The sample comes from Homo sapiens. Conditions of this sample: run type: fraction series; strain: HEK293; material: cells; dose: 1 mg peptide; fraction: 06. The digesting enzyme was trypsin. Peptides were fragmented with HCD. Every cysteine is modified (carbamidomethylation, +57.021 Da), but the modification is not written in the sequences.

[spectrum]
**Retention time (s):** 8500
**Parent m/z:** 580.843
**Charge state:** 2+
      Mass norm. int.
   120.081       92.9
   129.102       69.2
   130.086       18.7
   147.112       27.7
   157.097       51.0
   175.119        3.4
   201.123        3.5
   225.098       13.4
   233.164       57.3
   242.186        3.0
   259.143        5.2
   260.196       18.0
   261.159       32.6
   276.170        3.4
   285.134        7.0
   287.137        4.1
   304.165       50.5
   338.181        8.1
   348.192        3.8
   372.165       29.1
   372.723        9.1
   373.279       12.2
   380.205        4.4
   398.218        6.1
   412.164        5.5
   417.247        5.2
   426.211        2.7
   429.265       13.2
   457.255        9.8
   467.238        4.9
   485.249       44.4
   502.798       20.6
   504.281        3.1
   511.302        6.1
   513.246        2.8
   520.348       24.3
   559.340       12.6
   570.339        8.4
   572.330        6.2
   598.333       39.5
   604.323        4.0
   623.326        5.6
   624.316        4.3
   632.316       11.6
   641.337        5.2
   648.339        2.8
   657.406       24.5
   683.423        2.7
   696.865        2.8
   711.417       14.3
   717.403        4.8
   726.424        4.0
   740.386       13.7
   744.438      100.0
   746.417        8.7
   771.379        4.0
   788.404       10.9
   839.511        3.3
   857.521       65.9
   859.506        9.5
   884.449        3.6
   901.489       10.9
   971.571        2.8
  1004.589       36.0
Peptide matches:
  [Carbamyl]-LFISHFLLK | 99%
PTMs: carbamylation on the N-terminus | Formula: C58H89N13O12 | Calculated monoisotopic mass: 1159.6754 Da | Share of listed intensity explained: 82% | Bond coverage: 8 of 8 | Source protein: Nucleolar MIF4G domain-containing protein 1 (NOM1, Q5C9Z4) | Position in protein: 819-827 | Organism: Homo sapiens | Measured neutral mass: 1159.671 Da | Order taken from the database: none
Explained peaks:
147.112: y1 +K
260.196: y2 +L
373.279: y3 +L
520.348: y4 +F
657.406: y5 +H
744.438: y6 +S
372.723: y6++
857.521: y7 +I
429.265: y7++
1004.589: y8 +F
502.798: y8++
157.097: b1 +[Carbamyl]-L
304.165: b2 +F
417.247: b3 +I
504.281: b4 +S
641.337: b5 +H
788.404: b6 +F
901.489: b7 +L
130.086: y1-NH3
242.186: y2-H2O
726.424: y6-H2O
839.511: y7-H2O
623.326: b5-H2O
129.102: a1
276.170: a2
572.330: prec-NH3++
201.123: int(IS)
225.098: int(SH)
233.164: int(FI-CO)
261.159: int(FI)
285.134: int(HF)
338.181: int(ISH)
348.192: int(FIS)
372.165: int(SHF)
398.218: int(HFL)
485.249: int(FISH)
511.302: int(HFLL)
120.081: imm F